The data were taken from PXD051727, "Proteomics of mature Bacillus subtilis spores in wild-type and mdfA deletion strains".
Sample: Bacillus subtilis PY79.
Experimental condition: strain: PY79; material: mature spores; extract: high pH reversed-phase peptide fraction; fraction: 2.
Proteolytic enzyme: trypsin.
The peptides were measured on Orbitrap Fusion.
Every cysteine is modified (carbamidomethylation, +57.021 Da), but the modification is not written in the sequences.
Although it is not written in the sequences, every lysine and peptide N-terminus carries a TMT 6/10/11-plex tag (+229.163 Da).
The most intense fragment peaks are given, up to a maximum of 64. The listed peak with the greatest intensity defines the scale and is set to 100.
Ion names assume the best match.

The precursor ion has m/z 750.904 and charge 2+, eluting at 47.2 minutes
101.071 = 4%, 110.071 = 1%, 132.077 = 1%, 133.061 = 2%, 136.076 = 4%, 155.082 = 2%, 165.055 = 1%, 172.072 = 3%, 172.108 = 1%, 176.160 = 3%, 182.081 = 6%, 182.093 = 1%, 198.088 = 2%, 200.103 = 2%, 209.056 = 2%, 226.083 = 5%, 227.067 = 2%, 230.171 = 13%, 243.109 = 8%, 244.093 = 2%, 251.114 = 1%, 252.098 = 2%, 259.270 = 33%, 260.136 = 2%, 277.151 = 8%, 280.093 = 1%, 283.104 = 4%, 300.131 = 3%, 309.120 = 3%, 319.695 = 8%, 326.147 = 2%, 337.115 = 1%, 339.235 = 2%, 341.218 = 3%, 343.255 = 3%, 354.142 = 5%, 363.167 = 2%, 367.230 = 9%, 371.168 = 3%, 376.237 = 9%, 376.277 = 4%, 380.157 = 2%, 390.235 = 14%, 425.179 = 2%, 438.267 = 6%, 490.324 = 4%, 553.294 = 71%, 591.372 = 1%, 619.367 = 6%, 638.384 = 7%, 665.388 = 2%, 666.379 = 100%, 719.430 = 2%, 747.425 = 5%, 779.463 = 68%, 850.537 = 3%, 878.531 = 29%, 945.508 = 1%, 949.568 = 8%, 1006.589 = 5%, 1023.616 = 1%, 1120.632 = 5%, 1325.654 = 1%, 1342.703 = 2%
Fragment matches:
y1	182.081
b1	367.230
b2	438.267
b3	553.294
b4	666.379
b5	779.463
b6	878.531
b7	949.568
b8	1006.589
b9	1120.632
y3-H2O	363.167
a1	339.235
a4	638.384
a6	850.537
GN internal	172.072
QA-CO internal	172.108
QA internal	200.103
NQ internal	243.109
GNQ internal	300.131
IVAG internal	341.218
AGNQ internal	371.168
Q immonium	101.071
H immonium	110.071
Y immonium	136.076
tag ion	230.171
First choice: HADIIVAGNQAY
Assignment confidence: confident
Formula: C64[13C]4H106N17[15N]O20; Calculated mass: 1499.7935 Da; Intensity explained: 71%; Backbone bonds with an ion: 10 of 11; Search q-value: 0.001; Protein: Probable spore germination lipoprotein YhcN (yhcN, P54598); Organism: Bacillus subtilis; Peptide ends: one end was not made by the enzyme; Stretches of unproven order: Q10-A11